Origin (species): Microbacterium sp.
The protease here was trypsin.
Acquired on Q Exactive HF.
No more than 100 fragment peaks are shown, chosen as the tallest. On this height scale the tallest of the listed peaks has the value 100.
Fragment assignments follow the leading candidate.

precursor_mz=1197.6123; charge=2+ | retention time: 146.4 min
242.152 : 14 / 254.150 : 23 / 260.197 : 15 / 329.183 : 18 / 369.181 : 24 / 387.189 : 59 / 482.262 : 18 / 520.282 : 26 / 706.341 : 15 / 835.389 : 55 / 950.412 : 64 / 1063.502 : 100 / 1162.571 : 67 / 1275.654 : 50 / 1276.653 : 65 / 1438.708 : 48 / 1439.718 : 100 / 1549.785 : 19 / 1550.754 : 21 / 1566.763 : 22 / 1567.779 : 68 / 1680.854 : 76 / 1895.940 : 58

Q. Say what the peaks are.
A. 260.197 -> y2; 520.282 -> y4; 706.341 -> y6; 835.389 -> y7; 950.412 -> y8; 1063.502 -> y9; 1162.571 -> y10; 1275.654 -> y11; 1438.708 -> y12; 1566.763 -> y13; 387.189 -> b4; 254.150 -> b3-H2O; 369.181 -> b4-H2O; 482.262 -> b5-H2O; 242.152 -> int. QL; 329.183 -> int. LSQ; 1276.653 -> y11+i

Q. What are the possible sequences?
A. GTLDLSQLQYLVLDEADEMLK
Estimated probability: 99%
Next best: none found

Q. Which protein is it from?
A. ATP-dependent RNA helicase DeaD (deaD, A0AAD4A0C5, Microbacterium maritypicum), residues 150 to 170 (not unique: other genes encoding it, 1).